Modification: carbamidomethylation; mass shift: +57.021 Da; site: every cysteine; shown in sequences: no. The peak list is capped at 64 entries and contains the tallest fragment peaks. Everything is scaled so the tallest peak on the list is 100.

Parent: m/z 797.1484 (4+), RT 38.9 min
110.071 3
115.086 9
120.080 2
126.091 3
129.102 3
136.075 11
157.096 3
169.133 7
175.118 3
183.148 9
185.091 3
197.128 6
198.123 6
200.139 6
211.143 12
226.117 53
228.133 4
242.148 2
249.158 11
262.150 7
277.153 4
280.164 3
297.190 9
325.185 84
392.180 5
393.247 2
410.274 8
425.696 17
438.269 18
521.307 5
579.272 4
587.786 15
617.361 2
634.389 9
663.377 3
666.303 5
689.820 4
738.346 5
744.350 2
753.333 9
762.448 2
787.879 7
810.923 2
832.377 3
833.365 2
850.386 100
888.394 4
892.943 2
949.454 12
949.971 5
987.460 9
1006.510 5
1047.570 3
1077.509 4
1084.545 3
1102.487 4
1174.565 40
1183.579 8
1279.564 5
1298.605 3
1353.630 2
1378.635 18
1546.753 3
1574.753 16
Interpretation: IYDPNNNRYEVPVPLNIPQVPSSTSESR (prob. 99%)
Modified residues: none | Mass error: -4.5 ppm | Intensity explained: 88% | Backbone bonds with an ion: 18 of 27 | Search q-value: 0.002 | Protein match: Maltase-glucoamylase (MGAM, A0A3Q2LDB5) | Residues: 1082-1109 | Precursor neutral mass: 3184.564 Da
Peak identities:
  136.075 immonium Y
  157.096 int(PS-CO)
  169.133 int(VP-CO)
  175.118 y1+
  183.148 int(PL-CO)
  185.091 int(PS)
  197.128 int(VP)
  198.123 int(PQ-CO)
  200.139 int(LN-CO)
  211.143 int(PL)
  226.117 int(PQ)
  228.133 int(LN)
  249.158 a2+
  262.150 y2+
  277.153 b2+
  325.185 int(PLN)
  392.180 b3+
  393.247 int(VPVP)
  425.696 y8++
  438.269 int(PLNI)
  521.307 int(PVPLN)
  579.272 y5+
  587.786 y11++
  634.389 int(PVPLNI)
  663.377 int(PLNIPQ)
  666.303 y6+
  689.820 b11++
  738.346 b12++
  753.333 y7+
  787.879 b13++
  832.377 y8-H2O+
  833.365 y8-NH3+
  850.386 y8+
  892.943 b15++
  949.454 y9+
  949.971 b16++
  987.460 b8+
  1006.510 b17++
  1077.509 y10+
  1174.565 y11+
  1279.564 b10+
  1378.635 b11+
  1546.753 a13+
  1574.753 b13+

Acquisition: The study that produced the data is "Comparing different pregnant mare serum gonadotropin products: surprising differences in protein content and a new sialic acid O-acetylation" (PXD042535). The sample material stems from Equus caballus. Recorded for this sample: material: pregnant mare serum gonadotropin product; product: company B. The proteins were cleaved with trypsin. The instrument was Q Exactive.